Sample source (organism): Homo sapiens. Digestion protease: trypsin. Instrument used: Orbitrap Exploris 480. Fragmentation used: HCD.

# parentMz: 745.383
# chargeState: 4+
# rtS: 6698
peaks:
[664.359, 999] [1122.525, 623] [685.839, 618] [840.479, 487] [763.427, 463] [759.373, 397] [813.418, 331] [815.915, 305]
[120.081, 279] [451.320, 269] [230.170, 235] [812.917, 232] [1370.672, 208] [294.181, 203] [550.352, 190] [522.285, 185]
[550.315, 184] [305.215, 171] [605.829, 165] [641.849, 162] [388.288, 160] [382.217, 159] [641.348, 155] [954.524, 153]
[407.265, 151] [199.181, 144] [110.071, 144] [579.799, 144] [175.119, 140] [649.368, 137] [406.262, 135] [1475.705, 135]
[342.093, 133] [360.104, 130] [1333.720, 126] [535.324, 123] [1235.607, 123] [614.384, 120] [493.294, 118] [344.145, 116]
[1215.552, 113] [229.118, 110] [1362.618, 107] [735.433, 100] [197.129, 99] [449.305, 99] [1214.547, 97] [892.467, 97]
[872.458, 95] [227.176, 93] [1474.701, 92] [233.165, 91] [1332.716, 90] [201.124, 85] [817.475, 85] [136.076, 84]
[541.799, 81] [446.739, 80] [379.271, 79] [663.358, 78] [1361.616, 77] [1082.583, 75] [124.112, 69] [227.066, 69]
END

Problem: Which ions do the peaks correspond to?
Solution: 175.119: y1 +R | 522.285: y5++ | 579.799: y6++ +D | 1370.672: y8 +PD | 685.839: y8++ | 759.373: y9++ +F | 815.915: y10++ +I | 872.458: y11++ +I | 406.262: b1 +(+304.21)-T | 493.294: b2 +S | 550.315: b3 +G | 664.359: b4 +N | 763.427: b5 +V | 892.467: b6 +E | 1122.525: b8 +DD | 1235.607: b9 +L | 735.433: a5 | 199.181: LI-CO internal | 201.124: VE-CO internal | 227.176: LI internal | 229.118: VE internal | 342.093: EDD-H2O internal | 344.145: VED internal | 360.104: EDD internal | 120.081: immonium F | 305.215: whole tag

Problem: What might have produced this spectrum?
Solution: (+304.21)-TSGNVEDDLIIFPDDC(+57.02)EFK(+304.21)R
Posterior probability: 99%
Close rivals: none

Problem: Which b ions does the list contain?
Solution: b1, b2, b3, b4, b5, b6, b8 and b9.

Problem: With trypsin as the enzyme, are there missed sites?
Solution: missed=1; after K19.